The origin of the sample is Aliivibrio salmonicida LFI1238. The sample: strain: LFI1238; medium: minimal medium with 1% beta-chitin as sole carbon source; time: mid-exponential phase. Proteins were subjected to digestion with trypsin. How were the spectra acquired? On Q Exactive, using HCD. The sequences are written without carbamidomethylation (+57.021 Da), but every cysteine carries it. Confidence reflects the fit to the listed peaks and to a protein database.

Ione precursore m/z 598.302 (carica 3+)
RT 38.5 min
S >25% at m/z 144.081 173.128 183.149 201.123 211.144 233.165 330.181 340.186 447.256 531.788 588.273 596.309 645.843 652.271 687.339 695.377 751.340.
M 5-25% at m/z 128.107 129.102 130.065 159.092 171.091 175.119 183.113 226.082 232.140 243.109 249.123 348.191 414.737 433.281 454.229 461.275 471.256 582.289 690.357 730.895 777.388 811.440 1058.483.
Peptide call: VTFLPIENQVSEM[+15.9949]NR
ID confidence: 90%
PTMs: oxidation on M13 | Chemical formula: C77H125N21O26S | Calculated monoisotopic mass: 1791.8825 Da | Bond coverage: 6 of 14 | Taxon: Aliivibrio salmonicida | Order not fixed by the main ion series: V1-T2, P5-Q9, S11-N14
Assigned peaks: a2 at 173.128, y1 at 175.119, b2-H2O at 183.113, b2 at 201.123, b3-H2O at 330.181, int PIE at 340.186, b3 at 348.191, a4 at 433.281, int PIEN at 454.229, b4 at 461.275, int PIENQ at 582.289, y5-CH4SO at 588.273, y5 at 652.271, y6-CH4SO at 687.339, y6 at 751.340, y9-CH4SO at 1058.483